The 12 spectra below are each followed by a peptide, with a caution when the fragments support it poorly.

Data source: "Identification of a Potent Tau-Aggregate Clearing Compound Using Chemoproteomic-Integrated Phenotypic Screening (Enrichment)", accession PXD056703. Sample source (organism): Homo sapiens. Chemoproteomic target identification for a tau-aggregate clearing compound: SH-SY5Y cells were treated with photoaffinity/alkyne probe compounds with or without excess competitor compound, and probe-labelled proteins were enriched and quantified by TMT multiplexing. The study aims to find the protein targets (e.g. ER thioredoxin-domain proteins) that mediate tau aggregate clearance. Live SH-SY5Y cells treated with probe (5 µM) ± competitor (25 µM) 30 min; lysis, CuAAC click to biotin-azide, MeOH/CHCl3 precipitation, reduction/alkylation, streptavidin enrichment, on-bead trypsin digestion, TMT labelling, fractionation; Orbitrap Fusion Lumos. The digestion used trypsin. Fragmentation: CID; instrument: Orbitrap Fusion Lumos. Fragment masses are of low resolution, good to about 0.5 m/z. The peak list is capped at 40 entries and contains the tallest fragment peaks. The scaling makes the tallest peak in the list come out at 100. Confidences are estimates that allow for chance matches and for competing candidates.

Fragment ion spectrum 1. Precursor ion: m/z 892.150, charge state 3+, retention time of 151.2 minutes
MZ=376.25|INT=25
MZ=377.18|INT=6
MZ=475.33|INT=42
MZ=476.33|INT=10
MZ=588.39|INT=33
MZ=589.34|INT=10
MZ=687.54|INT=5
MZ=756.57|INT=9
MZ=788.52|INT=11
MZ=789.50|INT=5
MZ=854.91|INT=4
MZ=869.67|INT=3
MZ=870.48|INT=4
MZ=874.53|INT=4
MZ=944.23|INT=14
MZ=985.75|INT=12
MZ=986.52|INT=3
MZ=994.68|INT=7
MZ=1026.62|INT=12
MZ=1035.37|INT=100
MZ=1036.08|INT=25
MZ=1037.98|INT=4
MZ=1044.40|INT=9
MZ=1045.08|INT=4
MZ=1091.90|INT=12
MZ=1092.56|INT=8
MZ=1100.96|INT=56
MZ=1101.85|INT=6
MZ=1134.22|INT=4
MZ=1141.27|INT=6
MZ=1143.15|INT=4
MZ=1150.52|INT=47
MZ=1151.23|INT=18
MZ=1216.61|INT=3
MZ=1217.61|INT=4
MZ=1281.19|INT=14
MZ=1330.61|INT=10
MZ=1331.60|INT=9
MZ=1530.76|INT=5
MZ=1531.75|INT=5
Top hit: SQVLDDEDSNNITVGSLVTVLVK(+229.16)
Confidence in the match: highly likely
PTMs: a TMT 6/10/11-plex tag on K23
Taxon: Homo sapiens
Annotated peaks: {"b20-H2O^2+": 1035.37, "b21^2+": 1100.96, "b22^2+": 1150.52, "y2": 475.33, "y3": 588.39, "y1": 376.25, "b18^2+": 944.23, "b21-H2O^2+ or b21-NH3^2+": 1091.90, "b19-H2O^2+": 985.75, "y5": 788.52, "y3 13C": 589.34, "y2 13C": 476.33, "b12": 1330.61, "b12 13C": 1331.60, "b20^2+": 1044.40, "b19^2+": 994.68, "b22-H2O^2+": 1141.27, "y1 13C": 377.18, "y4": 687.54, "b14": 1530.76, "y5 13C": 789.50, "b14 13C": 1531.75, "b11": 1217.61, "y6-NH3": 870.48, "y6-H2O": 869.67}

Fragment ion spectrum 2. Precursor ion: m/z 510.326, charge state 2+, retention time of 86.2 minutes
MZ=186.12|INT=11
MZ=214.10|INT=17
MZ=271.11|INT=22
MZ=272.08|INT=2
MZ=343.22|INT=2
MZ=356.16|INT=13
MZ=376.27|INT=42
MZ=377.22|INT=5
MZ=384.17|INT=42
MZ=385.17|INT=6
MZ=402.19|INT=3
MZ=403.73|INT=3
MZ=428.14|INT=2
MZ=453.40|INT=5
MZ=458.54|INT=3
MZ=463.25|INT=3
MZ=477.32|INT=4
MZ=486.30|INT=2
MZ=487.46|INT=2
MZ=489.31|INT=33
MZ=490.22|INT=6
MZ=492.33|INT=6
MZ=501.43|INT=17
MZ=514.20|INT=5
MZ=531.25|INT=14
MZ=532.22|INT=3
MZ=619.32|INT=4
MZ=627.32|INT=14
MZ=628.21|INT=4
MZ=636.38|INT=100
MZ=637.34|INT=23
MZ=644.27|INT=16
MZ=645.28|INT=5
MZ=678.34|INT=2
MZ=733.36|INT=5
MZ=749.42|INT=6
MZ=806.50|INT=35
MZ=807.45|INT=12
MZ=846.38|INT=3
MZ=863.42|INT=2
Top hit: NVGIFLK(+229.16)
Confidence in the match: almost certain
PTMs: a TMT 6/10/11-plex tag on K7
Taxon: Homo sapiens
Annotated peaks: {"y3": 636.38, "b4": 384.17, "y1": 376.27, "y5": 806.50, "y2": 489.31, "y3 13C": 637.34, "b3": 271.11, "b2": 214.10, "precursor-H2O^2+": 501.43, "b6": 644.27, "b5": 531.25, "b6-NH3": 627.32, "a4": 356.16, "y5 13C": 807.45, "a2": 186.12, "y2 13C": 490.22, "y4": 749.42, "b4 13C": 385.17, "b5-NH3": 514.20, "y6^2+": 453.40, "b6 13C": 645.28, "y1 13C": 377.22, "y3-NH3": 619.32, "b6-NH3 13C": 628.21, "y5^2+": 403.73, "b5 13C": 532.22}

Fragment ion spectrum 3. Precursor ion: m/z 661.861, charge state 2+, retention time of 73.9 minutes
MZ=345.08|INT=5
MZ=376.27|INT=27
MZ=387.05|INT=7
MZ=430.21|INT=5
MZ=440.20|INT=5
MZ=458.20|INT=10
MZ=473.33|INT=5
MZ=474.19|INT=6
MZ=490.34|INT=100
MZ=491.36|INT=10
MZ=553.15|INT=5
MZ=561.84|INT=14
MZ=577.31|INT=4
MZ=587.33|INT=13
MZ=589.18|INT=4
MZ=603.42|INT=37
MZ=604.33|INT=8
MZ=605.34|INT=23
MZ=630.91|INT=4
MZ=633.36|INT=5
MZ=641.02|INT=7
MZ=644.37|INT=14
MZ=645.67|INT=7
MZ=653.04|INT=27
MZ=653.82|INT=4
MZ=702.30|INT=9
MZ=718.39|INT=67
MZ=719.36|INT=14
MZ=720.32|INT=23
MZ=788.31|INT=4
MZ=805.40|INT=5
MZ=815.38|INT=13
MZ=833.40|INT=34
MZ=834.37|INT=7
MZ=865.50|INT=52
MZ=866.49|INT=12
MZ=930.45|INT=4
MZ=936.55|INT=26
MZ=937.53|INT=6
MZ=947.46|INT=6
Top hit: LSGEAFDINK(+229.16)
Confidence in the match: almost certain
PTMs: a TMT 6/10/11-plex tag on K10
Taxon: Homo sapiens
Annotated peaks: {"y2": 490.34, "y4": 718.39, "y5": 865.50, "y3": 603.42, "b8": 833.40, "y1": 376.27, "precursor-H2O^2+": 653.04, "y6": 936.55, "b7": 720.32, "b6": 605.34, "y8^2+": 561.84, "y4 13C": 719.36, "b8-H2O": 815.38, "b6-H2O": 587.33, "y5 13C": 866.49, "y2 13C": 491.36, "b5": 458.20, "b7-H2O": 702.30, "y3 13C": 604.33, "b4": 387.05, "b8 13C": 834.37, "b9": 947.46, "y6 13C": 937.53, "b5-H2O": 440.20, "y2-NH3": 473.33, "a8": 805.40, "a5": 430.21, "a6": 577.31, "b9-NH3": 930.45}

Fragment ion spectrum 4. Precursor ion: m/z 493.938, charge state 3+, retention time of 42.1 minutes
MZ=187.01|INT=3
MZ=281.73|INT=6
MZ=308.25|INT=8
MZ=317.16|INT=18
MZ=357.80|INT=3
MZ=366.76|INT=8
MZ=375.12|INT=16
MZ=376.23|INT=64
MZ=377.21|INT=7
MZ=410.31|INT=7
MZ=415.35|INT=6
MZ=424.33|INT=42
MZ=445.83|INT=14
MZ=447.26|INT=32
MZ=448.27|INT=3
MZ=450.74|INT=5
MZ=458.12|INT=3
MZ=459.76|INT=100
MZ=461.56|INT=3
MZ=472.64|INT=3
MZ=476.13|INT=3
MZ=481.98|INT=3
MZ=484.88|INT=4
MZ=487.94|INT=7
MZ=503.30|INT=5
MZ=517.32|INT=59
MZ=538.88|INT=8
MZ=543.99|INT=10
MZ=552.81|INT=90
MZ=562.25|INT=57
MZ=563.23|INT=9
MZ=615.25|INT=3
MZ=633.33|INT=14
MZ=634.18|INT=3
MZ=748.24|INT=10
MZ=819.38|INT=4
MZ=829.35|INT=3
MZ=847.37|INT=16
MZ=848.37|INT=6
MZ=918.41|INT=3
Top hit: EAHEPLAVADAK(+229.16)
Confidence in the match: highly likely
PTMs: a TMT 6/10/11-plex tag on K12
Taxon: Homo sapiens
Annotated peaks: {"b9^2+": 459.76, "b11^2+": 552.81, "y1": 376.23, "b10^2+": 517.32, "y3": 562.25, "b8^2+": 424.33, "y2": 447.26, "y4^2+": 317.16, "b7^2+": 375.12, "b8": 847.37, "y4": 633.33, "b7": 748.24, "b11-H2O^2+": 543.99, "y3 13C": 563.23, "y5^2+": 366.76, "y1 13C": 377.21, "b8-H2O^2+": 415.35, "b8 13C": 848.37, "y3^2+": 281.73, "y2 13C": 448.27, "y4 13C": 634.18, "b9": 918.41, "y4-H2O": 615.25, "b8-H2O": 829.35}

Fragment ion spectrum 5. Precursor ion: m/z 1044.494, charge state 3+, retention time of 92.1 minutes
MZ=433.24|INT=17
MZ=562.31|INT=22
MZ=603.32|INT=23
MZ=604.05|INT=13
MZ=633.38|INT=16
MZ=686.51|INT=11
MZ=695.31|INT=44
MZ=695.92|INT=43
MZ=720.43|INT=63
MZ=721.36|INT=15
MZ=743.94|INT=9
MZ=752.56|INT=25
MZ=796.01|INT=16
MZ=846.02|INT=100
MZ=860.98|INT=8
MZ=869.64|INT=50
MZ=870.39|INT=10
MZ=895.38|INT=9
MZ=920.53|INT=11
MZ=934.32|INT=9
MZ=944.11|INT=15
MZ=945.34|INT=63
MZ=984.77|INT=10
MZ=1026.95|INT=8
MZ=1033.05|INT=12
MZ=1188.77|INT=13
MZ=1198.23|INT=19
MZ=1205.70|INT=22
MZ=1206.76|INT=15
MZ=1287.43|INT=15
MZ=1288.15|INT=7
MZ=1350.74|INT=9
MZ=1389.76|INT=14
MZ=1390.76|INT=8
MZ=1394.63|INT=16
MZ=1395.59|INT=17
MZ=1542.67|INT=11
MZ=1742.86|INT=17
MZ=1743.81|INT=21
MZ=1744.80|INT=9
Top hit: LWTSASDQQM(+15.99)TEFSNPSPSTSISAEGK(+229.16)
Confidence in the match: almost certain
PTMs: oxidation on M10 and a TMT 6/10/11-plex tag on K27
Taxon: Homo sapiens
Annotated peaks: {"y5": 720.43, "y15^2+": 869.64, "y12^2+": 695.31, "y13^2+": 752.56, "y10^2+": 603.32, "y10": 1205.70, "y3": 562.31, "b15 13C": 1743.81, "y2": 433.24, "b12 13C": 1395.59, "b15": 1742.86, "b12": 1394.63, "y4": 633.38, "y14^2+": 796.01, "y5 13C": 721.36, "y22^2+": 1287.43, "y12": 1389.76, "y7": 920.53, "y17^2+": 984.77, "y16^2+": 934.32, "y12 13C": 1390.76}

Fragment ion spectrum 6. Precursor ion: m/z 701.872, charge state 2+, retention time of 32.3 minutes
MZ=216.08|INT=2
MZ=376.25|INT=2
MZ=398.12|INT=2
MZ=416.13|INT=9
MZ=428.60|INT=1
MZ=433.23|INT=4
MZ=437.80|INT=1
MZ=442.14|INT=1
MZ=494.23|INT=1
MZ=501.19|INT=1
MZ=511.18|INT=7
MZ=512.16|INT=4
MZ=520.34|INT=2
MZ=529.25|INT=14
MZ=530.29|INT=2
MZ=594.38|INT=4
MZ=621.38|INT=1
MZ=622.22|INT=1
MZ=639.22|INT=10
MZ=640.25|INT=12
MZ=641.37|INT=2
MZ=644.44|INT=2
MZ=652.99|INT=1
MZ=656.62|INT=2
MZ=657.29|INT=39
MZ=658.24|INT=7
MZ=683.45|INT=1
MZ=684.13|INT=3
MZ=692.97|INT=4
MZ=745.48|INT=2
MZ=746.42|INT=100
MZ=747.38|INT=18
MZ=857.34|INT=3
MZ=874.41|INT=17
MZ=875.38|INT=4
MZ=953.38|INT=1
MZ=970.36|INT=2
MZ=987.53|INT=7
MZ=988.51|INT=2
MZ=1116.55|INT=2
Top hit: NTAELQPESGK(+229.16)
Confidence in the match: almost certain
PTMs: a TMT 6/10/11-plex tag on K11
Taxon: Homo sapiens
Annotated peaks: {"y5": 746.42, "b6": 657.29, "y5 13C": 747.38, "y6": 874.41, "b5": 529.25, "b6-NH3": 640.25, "b6-H2O": 639.22, "b4": 416.13, "y7": 987.53, "b5-H2O": 511.18, "b6 13C": 658.24, "y9^2+": 594.38, "y2": 433.23, "precursor-H2O^2+": 692.97, "y6 13C": 875.38, "y6-NH3": 857.34, "y3": 520.34, "b5 13C": 530.29, "b4-H2O": 398.12, "y8": 1116.55, "y1": 376.25, "b9": 970.36, "y7 13C": 988.51, "b6-NH3 13C": 641.37, "b2": 216.08}

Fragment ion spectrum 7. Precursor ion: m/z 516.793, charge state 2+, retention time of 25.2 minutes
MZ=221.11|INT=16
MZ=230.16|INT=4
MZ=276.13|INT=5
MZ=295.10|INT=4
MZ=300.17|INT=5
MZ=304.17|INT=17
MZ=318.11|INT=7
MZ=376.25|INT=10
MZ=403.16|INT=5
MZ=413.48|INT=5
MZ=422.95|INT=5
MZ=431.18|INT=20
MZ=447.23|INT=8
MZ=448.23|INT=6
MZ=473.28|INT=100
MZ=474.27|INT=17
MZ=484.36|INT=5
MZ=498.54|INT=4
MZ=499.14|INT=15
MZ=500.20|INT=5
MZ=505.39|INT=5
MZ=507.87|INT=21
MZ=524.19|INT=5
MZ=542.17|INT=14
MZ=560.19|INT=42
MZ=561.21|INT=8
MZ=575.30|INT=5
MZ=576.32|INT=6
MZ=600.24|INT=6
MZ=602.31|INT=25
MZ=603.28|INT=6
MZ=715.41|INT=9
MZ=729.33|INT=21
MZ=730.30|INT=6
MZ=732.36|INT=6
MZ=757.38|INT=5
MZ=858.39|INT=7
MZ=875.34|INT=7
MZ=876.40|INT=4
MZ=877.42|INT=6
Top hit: TSEIEPK(+229.16)
Confidence in the match: almost certain
PTMs: a TMT 6/10/11-plex tag on K7
Taxon: Homo sapiens
Annotated peaks: {"y2": 473.28, "b5": 560.19, "y3": 602.31, "precursor-H2O^2+": 507.87, "b4": 431.18, "y2 13C": 474.27, "b5-H2O": 542.17, "y1": 376.25, "y4": 715.41, "b5 13C": 561.21, "b3": 318.11, "y3 13C": 603.28, "b3-H2O": 300.17, "a4": 403.16}

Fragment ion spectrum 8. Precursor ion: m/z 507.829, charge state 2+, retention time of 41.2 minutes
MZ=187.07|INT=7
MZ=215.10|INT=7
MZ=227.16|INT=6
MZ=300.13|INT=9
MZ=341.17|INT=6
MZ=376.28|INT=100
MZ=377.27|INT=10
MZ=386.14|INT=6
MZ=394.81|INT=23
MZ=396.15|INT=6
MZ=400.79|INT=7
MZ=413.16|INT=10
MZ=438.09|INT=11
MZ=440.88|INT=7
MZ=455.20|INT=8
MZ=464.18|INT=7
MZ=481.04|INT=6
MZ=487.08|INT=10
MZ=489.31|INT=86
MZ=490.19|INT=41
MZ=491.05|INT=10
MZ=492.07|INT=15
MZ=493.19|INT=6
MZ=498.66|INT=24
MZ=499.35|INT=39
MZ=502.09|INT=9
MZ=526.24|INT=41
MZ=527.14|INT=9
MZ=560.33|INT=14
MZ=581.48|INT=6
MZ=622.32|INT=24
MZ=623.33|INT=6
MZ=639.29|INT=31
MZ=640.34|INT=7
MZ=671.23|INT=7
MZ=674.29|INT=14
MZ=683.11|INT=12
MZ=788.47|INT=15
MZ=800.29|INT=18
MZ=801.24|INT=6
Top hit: LLNNAIK(+229.16)
Confidence in the match: more likely than not
Also possible: LINNAIK(+229.16), less likely
The sequence fits with Ile and with Leu.
Annotated peaks for the first candidate: {"y1": 376.28, "y2": 489.31, "b5": 526.24, "b6": 639.29, "precursor-H2O^2+": 498.66, "b6-NH3": 622.32, "y5^2+": 394.81, "y5": 788.47, "y3": 560.33, "y4": 674.29, "b4-NH3": 438.09, "y1 13C": 377.27, "b5 13C": 527.14, "b4": 455.20, "b6 13C": 640.34, "b2": 227.16, "b3": 341.17, "b6-NH3 13C": 623.33}

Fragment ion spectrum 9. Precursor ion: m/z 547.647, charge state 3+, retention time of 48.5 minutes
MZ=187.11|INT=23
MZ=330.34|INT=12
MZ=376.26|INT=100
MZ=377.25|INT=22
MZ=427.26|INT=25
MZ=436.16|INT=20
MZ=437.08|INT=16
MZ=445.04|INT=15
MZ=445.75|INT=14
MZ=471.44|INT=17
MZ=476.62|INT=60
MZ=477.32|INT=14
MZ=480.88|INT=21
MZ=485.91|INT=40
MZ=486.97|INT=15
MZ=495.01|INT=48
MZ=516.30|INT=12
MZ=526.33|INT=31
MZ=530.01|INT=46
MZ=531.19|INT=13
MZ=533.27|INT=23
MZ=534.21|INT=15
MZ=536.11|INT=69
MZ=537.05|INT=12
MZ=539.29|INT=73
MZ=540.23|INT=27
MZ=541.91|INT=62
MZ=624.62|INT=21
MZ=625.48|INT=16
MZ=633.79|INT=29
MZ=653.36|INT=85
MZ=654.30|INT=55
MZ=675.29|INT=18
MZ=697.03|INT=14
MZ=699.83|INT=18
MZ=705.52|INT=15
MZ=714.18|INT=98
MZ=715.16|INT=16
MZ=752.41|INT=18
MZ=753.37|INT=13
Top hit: TLSK(+229.16)DDVNYK(+229.16)
Confidence in the match: almost certain
PTMs: a TMT 6/10/11-plex tag on K4 and a TMT 6/10/11-plex tag on K10
Taxon: Homo sapiens
Annotated peaks: {"y1": 376.26, "y8^2+": 714.18, "y3": 653.36, "y2": 539.29, "precursor-H2O^3+": 541.91, "y8^3+": 476.62, "b7^2+": 495.01, "b7-H2O^2+": 485.91, "b9^2+": 633.79, "y2 13C": 540.23, "a2": 187.11, "y1 13C": 377.25, "y4": 752.41, "b4^2+": 330.34}

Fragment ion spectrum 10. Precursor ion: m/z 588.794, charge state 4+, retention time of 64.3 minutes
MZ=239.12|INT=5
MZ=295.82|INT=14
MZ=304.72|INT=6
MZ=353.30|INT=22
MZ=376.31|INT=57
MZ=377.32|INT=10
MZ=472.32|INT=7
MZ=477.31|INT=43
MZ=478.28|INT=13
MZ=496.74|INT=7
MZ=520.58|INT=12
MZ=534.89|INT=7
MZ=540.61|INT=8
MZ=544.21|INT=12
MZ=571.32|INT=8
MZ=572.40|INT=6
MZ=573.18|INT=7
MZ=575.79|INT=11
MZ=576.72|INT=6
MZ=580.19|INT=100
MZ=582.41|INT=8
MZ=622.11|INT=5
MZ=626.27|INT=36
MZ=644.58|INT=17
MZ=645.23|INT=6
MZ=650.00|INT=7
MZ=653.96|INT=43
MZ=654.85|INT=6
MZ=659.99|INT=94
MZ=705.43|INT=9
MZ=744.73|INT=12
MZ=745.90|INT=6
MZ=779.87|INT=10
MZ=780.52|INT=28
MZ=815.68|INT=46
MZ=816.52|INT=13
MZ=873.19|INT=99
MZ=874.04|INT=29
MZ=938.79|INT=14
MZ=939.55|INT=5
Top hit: NK(+229.16)EDQYDHLDAADMTK(+229.16)
Confidence in the match: more likely than not
Annotated peaks: {"b13^2+": 873.19, "b15^3+": 659.99, "y1": 376.31, "b12^2+": 815.68, "y2": 477.31, "b14^3+": 626.27, "b14^2+": 938.79, "y2 13C": 478.28, "b12^3+": 544.21, "b11^3+": 520.58, "b10^2+": 744.73, "y1 13C": 377.32, "b11^2+": 779.87, "y4-H2O": 705.43, "b13^3+": 582.41, "b2": 472.32, "b10^3+": 496.74, "y3^2+": 304.72, "y2^2+": 239.12}

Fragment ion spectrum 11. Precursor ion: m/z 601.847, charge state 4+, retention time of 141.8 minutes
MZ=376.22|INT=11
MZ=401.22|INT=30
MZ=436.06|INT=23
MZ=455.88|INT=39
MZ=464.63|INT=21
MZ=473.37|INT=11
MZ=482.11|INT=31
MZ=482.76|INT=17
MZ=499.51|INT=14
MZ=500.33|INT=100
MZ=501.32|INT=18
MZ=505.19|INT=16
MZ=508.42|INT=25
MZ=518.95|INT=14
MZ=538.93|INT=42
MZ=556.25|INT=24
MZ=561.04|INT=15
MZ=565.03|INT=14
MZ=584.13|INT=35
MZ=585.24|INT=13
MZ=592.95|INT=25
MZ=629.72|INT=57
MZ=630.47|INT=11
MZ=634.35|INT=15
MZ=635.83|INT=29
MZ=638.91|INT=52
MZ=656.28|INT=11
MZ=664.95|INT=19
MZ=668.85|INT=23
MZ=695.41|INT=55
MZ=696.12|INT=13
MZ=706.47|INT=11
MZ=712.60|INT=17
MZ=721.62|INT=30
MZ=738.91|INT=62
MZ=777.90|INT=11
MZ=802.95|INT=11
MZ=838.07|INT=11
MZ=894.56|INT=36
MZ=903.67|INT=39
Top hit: K(+229.16)FESEILEAISQNSVVIIR
Confidence in the match: almost certain
PTMs: a TMT 6/10/11-plex tag on K1
Taxon: Homo sapiens
Annotated peaks: {"y4": 500.33, "b11^2+": 738.91, "b10^2+": 695.41, "b9^2+": 638.91, "b7^2+": 538.93, "b14^2+": 903.67, "b14-H2O^2+": 894.56, "y3": 401.22, "y13^2+": 721.62, "y9^2+": 508.42, "y12^2+": 664.95, "y4 13C": 501.32, "b2": 505.19, "b3": 634.35, "y10^2+": 565.03, "y14^2+": 777.90, "b12^2+": 802.95}

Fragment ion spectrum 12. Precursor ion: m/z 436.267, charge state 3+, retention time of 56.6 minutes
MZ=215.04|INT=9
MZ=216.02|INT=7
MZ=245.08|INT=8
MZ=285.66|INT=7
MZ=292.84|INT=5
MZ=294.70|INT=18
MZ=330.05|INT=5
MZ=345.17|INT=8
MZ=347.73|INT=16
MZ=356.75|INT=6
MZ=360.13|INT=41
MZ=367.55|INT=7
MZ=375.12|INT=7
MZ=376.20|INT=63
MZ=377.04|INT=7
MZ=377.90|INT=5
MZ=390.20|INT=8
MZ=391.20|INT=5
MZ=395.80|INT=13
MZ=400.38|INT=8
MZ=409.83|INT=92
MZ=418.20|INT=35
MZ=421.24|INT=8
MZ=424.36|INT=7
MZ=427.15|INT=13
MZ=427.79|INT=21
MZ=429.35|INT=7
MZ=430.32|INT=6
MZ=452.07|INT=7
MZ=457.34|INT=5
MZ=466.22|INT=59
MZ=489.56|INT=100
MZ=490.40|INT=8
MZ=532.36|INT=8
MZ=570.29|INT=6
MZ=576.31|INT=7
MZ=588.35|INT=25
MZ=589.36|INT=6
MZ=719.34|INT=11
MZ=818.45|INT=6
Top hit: HLHSIMVLK(+229.16)
Confidence in the match: highly likely
PTMs: a TMT 6/10/11-plex tag on K9
Taxon: Homo sapiens
Annotated peaks: {"y2": 489.56, "b7^2+": 409.83, "y1": 376.20, "b8^2+": 466.22, "y3 or b5": 588.35, "b5^2+ or y3^2+": 294.70, "b6 or y4": 719.34, "y2^2+": 245.08, "y2 13C": 490.40, "y1 13C": 377.04, "b7": 818.45}